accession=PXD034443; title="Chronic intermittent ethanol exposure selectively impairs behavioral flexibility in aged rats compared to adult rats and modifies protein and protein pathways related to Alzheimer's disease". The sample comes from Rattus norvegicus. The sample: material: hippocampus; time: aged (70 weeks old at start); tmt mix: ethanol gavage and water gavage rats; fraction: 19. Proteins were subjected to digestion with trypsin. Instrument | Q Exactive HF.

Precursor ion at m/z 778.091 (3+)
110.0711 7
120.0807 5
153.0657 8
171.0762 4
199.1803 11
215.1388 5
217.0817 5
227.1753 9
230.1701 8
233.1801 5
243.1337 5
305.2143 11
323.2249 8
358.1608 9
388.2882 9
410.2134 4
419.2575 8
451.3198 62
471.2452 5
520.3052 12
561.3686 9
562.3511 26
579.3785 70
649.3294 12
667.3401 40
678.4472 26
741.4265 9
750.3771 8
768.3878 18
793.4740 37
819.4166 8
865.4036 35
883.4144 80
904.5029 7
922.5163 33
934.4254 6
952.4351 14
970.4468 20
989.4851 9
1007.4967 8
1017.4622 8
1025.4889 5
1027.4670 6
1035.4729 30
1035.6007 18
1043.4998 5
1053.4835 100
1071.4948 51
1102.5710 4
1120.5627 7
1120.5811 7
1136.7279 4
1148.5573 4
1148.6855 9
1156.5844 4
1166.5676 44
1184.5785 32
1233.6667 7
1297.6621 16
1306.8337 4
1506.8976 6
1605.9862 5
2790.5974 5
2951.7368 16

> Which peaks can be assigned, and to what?
internal-IL-28 199.1803 | internal-TI 215.1388 | internal-TD 217.0817 | internal-IL 227.1753 | internal-LE 243.1337 | tag ion 305.2143 | internal-LED 358.1608 | b1 419.2575 | y1 451.3198 | internal-LLED 471.2452 | b2 520.3052 | y2-18 561.3686 | y2-17 562.3511 | y2 579.3785 | b3-18 649.3294 | b3 667.3401 | y3 678.4472 | b4-18 750.3771 | b4 768.3878 | y4 793.4740 | b5-64 819.4166 | b5-18 865.4036 | b5 883.4144 | y5-18 904.5029 | y5 922.5163 | b6-18 952.4351 | b6 970.4468 | b7-64 1007.4967 | y6 1035.6007 | a7 1043.4998 | b7-18 1053.4835 | b7 1071.4948 | b8-64 1120.5811 | y7 1148.6855 | a8 1156.5844 | b8-18 1166.5676 | b8 1184.5785 | b9-64 1233.6667 | b9 1297.6621

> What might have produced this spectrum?
1) [+304.2071]-NTM[+15.9949]TDSTILLEDVQK[+304.2071] | confident, 99%

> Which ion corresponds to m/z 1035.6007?
The peak at m/z 1035.6007 is y6: the last 6 residues (LEDVQK), charge 1+.

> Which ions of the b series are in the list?
b1, b2, b3, b4, b5, b6, b7, b8 and b9.

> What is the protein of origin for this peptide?
Unconventional myosin-Va (Myo5a, Q9QYF3), residues 1287 to 1301.

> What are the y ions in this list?
y1, y2, y3, y4, y5, y6 and y7.